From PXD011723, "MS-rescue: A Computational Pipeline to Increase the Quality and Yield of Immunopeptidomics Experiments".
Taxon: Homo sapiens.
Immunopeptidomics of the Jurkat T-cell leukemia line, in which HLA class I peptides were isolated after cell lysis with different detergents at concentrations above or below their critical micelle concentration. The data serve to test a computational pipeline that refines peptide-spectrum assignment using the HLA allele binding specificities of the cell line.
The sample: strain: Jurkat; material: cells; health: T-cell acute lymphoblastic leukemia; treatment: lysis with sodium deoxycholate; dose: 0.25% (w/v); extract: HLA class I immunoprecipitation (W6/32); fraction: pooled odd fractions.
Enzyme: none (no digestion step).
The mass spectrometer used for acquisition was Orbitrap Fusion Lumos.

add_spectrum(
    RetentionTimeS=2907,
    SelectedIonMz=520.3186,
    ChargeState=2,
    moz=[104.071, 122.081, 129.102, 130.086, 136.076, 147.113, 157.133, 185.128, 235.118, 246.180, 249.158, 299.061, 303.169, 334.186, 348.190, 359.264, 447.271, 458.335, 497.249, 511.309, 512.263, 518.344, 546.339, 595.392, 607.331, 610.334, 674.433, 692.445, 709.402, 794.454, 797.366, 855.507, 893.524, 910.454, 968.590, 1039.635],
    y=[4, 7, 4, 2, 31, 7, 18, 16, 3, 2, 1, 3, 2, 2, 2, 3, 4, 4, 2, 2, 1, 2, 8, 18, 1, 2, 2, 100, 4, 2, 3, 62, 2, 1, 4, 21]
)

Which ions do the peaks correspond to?
692.445 is y_6 | 855.507 is y_7 | 136.076 is imm Y | 1039.635 is precursor | 595.392 is y_5 | 157.133 is a_2 | 185.128 is b_2 | 546.339 is PHVLV internal | 147.113 is y_1 | 447.271 is b_8(2+) | 968.590 is y_8 | 129.102 is y_1-H2O | 458.335 is y_4 | 235.118 is PH internal | 359.264 is y_3 | 348.190 is b_3 | 334.186 is PHV internal | 130.086 is y_1-NH3 | 893.524 is b_8 | 246.180 is y_2 | 794.454 is b_7 | 511.309 is precursor-H2O(2+) | 497.249 is YPHV internal

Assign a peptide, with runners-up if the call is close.
- ALYPHVLVK, probability 99%